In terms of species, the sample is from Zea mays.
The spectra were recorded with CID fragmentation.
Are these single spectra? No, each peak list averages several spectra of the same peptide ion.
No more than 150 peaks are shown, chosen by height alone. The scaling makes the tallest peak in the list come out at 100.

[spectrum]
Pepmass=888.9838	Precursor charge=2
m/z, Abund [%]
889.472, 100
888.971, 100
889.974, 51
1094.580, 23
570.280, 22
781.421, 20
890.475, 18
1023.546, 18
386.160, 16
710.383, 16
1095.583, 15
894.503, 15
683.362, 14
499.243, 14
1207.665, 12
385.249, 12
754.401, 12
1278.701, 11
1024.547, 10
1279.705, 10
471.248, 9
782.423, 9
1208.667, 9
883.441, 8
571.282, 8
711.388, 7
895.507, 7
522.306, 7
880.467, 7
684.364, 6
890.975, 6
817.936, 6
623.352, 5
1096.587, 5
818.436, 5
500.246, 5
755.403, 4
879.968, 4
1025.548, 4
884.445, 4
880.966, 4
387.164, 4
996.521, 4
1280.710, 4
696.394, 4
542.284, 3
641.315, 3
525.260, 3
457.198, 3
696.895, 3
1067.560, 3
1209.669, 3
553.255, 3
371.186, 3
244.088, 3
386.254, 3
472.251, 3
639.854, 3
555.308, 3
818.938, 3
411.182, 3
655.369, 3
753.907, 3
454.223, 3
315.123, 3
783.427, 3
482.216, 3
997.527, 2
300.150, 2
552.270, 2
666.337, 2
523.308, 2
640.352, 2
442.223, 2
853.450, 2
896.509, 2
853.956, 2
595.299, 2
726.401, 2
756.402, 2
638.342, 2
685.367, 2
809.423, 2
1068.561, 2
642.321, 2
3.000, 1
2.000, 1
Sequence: AAQDIALAELASTHPIR [0.99]
Modifications: none; Calculated monoisotopic mass: 1775.9530 Da; Intensity explained: 95%; Order not shown by the fragments: P15-R17
Explained peaks: [(244.088, "int(QD)"), (300.150, "int(DIA)"), (315.123, "int(AQD)"), (385.249, "y_3"), (386.160, "b_4"), (386.254, "y_3 isotope"), (387.164, "b_4 isotope"), (471.248, "a_5"), (472.251, "a_5 isotope"), (482.216, "b_5-NH3"), (499.243, "b_5"), (500.246, "b_5 isotope"), (522.306, "y_4"), (523.308, "y_4 isotope"), (542.284, "a_6"), (552.270, "b_6-H2O"), (553.255, "b_6-NH3"), (570.280, "b_6"), (571.282, "b_6 isotope"), (623.352, "y_5"), (639.854, "y_12(2+)"), (640.352, "y_12(2+) isotope"), (655.369, "a_7"), (666.337, "b_7-NH3"), (683.362, "b_7"), (684.364, "b_7 isotope"), (685.367, "b_7 2nd isotope"), (696.394, "y_13(2+)"), (696.895, "y_13(2+) isotope"), (710.383, "y_6"), (711.388, "y_6 isotope"), (726.401, "a_8"), (753.907, "y_14(2+)"), (754.401, "b_8"), (755.403, "b_8 isotope"), (756.402, "b_8 2nd isotope"), (781.421, "y_7"), (782.423, "y_7 isotope"), (783.427, "y_7 2nd isotope"), (809.423, "y_15-NH3(2+)"), (817.936, "y_15(2+)"), (818.436, "y_15(2+) isotope"), (818.938, "y_15(2+) 2nd isotope"), (853.450, "y_16(2+)"), (853.956, "y_16(2+) isotope"), (879.968, "p-H2O(2+)"), (880.467, "p-NH3(2+)"), (880.966, "p-NH3(2+) isotope"), (883.441, "b_9"), (884.445, "b_9 isotope"), (888.971, "p(2+)"), (889.472, "p(2+) isotope"), (889.974, "p(2+) 2nd isotope"), (890.475, "p(2+) 3rd isotope"), (894.503, "y_8"), (895.507, "y_8 isotope"), (896.509, "y_8 2nd isotope"), (996.521, "b_10"), (997.527, "b_10 isotope"), (1023.546, "y_9"), (1024.547, "y_9 isotope"), (1025.548, "y_9 2nd isotope"), (1067.560, "b_11"), (1068.561, "b_11 isotope"), (1094.580, "y_10"), (1095.583, "y_10 isotope"), (1096.587, "y_10 2nd isotope"), (1207.665, "y_11"), (1208.667, "y_11 isotope"), (1209.669, "y_11 2nd isotope"), (1278.701, "y_12"), (1279.705, "y_12 isotope"), (1280.710, "y_12 2nd isotope")]